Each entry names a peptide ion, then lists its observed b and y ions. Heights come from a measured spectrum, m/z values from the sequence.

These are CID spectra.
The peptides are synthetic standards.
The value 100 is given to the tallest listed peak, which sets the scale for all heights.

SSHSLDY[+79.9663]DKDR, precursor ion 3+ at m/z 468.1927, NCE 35
175.071 12 b2
209.624 5 y3²⁺
290.146 7 y2
312.130 7 b3
388.652 51 y5²⁺
399.162 5 b4
418.241 7 y3
435.655 7 b7²⁺
446.166 27 y6²⁺
502.708 17 y7²⁺
533.268 5 y4
546.224 100 y8²⁺
614.753 44 y9²⁺
627.273 15 b6
658.269 2 y10²⁺
776.297 2 y5
891.324 5 y6
985.330 2 b8

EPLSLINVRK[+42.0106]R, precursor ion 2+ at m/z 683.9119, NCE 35
345.224 2 y2
514.322 3 y8²⁺
540.303 1 b5
570.864 4 y9²⁺
596.856 2 b10²⁺
600.394 1 y4
619.391 100 y10²⁺
653.387 2 b6
714.437 2 y5
767.430 2 b7
827.521 1 y6
1022.599 1 b9
1192.705 4 b10

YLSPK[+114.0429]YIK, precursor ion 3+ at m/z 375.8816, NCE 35
147.113 10 y1
260.197 7 y2
277.155 38 b2
333.203 3 y4²⁺
352.192 6 b5²⁺
364.187 15 b3
381.729 10 y5²⁺
423.260 14 y3
425.245 100 y6²⁺
433.724 3 b6²⁺
461.239 1 b4
481.787 11 y7²⁺
490.266 2 b7²⁺
665.398 2 y4
703.377 4 b5
762.451 1 y5
866.441 2 b6

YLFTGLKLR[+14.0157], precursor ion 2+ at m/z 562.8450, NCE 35
189.135 8 y1
277.155 21 b2
300.713 4 y5²⁺
302.219 10 y2
351.237 11 y6²⁺
412.239 2 b7²⁺
424.223 5 b3
424.771 100 y7²⁺
430.314 11 y3
468.781 3 b8²⁺
481.313 19 y8²⁺
525.271 6 b4
543.398 11 y4
582.292 3 b5
600.419 39 y5
695.376 3 b6
701.467 41 y6
823.471 2 b7
848.535 62 y7
936.555 6 b8
961.619 1 y8

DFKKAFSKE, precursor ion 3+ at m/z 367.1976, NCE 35
263.103 10 b2
276.155 5 y2
291.150 20 y5²⁺
355.198 30 y6²⁺
419.245 100 y7²⁺
476.766 30 b8²⁺
492.779 35 y8²⁺
709.388 5 y6

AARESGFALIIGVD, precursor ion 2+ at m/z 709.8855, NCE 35
233.113 3 y2
290.135 6 y3
299.183 1 b3
403.219 25 y4
428.225 2 b4
452.238 7 b9²⁺
508.780 32 b10²⁺
515.257 7 b5
516.303 16 y5
565.322 34 b11²⁺
572.279 5 b6
593.833 89 b12²⁺
629.387 30 y6
638.848 3 y12²⁺
643.367 100 b13²⁺
674.367 3 y13²⁺
700.424 8 y7
719.347 6 b7
790.384 8 b8
847.492 1 y8
903.468 27 b9
904.514 17 y9
991.546 1 y10
1016.552 57 b10
1129.636 34 b11
1186.658 10 b12

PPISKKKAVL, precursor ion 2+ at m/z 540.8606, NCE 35
195.113 2 b2
231.170 3 y2
308.197 2 b3
390.261 2 b7²⁺
395.229 1 b4
425.779 5 b8²⁺
430.302 6 y4
443.808 4 y8²⁺
475.313 100 b9²⁺
492.334 61 y9²⁺
523.324 24 b5
558.397 4 y5
651.419 2 b6
686.492 2 y6
773.524 4 y7
779.514 6 b7
850.551 2 b8
886.608 6 y8
949.619 1 b9
983.661 5 y9

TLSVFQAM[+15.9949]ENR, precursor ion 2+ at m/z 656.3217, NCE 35
215.139 13 b2
289.162 9 y2
302.171 9 b3
382.671 30 y6²⁺
401.239 7 b4
418.204 13 y3
456.206 16 y7²⁺
505.740 6 y8²⁺
548.308 11 b5
549.256 64 y9²⁺
565.240 27 y4
605.798 4 y10²⁺
636.277 49 y5
676.366 7 b6
747.404 10 b7
764.336 47 y6
894.439 10 b8
911.404 100 y7
1010.472 16 y8
1023.482 5 b9
1097.504 63 y9
1137.525 6 b10

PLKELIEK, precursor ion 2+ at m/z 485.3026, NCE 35
147.113 12 y1
211.144 23 b2
234.644 3 b4²⁺
251.665 5 y4²⁺
276.155 12 y2
316.187 5 y5²⁺
339.239 12 b3
347.729 2 b6²⁺
380.234 14 y6²⁺
389.239 23 y3
412.250 12 b7²⁺
436.776 14 y7²⁺
468.282 38 b4
502.324 24 y4
581.366 17 b5
631.366 42 y5
694.450 27 b6
759.461 100 y6
823.492 32 b7
872.545 20 y7

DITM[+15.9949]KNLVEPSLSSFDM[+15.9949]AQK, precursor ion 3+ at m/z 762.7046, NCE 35
275.171 2 y2
303.152 4 b5²⁺
346.208 4 y3
416.715 3 b7²⁺
465.205 3 y8²⁺
466.250 11 b8²⁺
477.201 2 b4
493.244 7 y4
521.747 10 y9²⁺
530.771 13 b9²⁺
565.263 3 y10²⁺
579.297 3 b10²⁺
605.296 26 b5
608.271 23 y5
613.790 100 y11²⁺
622.813 8 b11²⁺
678.311 29 y12²⁺
679.355 28 b12²⁺
719.339 7 b6
722.871 36 b13²⁺
727.845 4 y13²⁺
755.339 19 y6
784.387 1 y14²⁺
832.423 22 b7
839.921 13 b15²⁺
841.409 4 y15²⁺
842.371 40 y7
897.435 6 b16²⁺
905.456 3 y16²⁺
929.403 61 y8
931.492 50 b8
970.953 14 b17²⁺
978.974 2 y17²⁺
1006.471 13 b18²⁺
1029.498 10 y18²⁺
1042.487 11 y9
1060.534 91 b9
1070.500 78 b19²⁺
1129.519 4 y10
1226.572 23 y11
1244.619 2 b11
1355.615 5 y12
1357.703 3 b12

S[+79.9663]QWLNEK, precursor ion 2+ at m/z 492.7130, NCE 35
147.113 5 y1
252.145 2 y4²⁺
276.155 31 y2
296.064 27 b2
345.184 10 y5²⁺
390.198 100 y3
409.214 7 y6²⁺
482.144 39 b3
503.282 56 y4
595.228 57 b4
689.362 86 y5
709.271 11 b5
817.420 2 y6
838.313 10 b6

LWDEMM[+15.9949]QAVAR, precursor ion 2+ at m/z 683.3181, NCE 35
246.156 21 y2
272.664 1 y5²⁺
300.171 28 b2
345.224 18 y3
346.181 2 y6²⁺
415.198 12 b3
416.262 16 y4
533.736 3 y9²⁺
544.320 29 y5
626.776 32 y10²⁺
675.281 22 b5
691.356 17 y6
822.316 33 b6
950.375 7 b7
951.439 23 y8
1021.412 15 b8
1066.466 100 y9
1120.480 27 b9
1191.517 13 b10

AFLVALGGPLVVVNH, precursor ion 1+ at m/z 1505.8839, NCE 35
468.257 6 y4
502.302 6 b5
567.325 5 y5
615.386 11 b6
672.408 9 b7
680.409 1 y6
729.429 20 b8
777.462 33 y7
826.482 26 b9
834.483 39 y8
891.505 58 y9
939.566 58 b10
1004.589 30 y10
1038.635 100 b11
1075.626 39 y11
1137.703 72 b12
1174.694 12 y12
1236.771 28 b13
1287.778 20 y13
1350.814 19 b14
1434.847 2 y14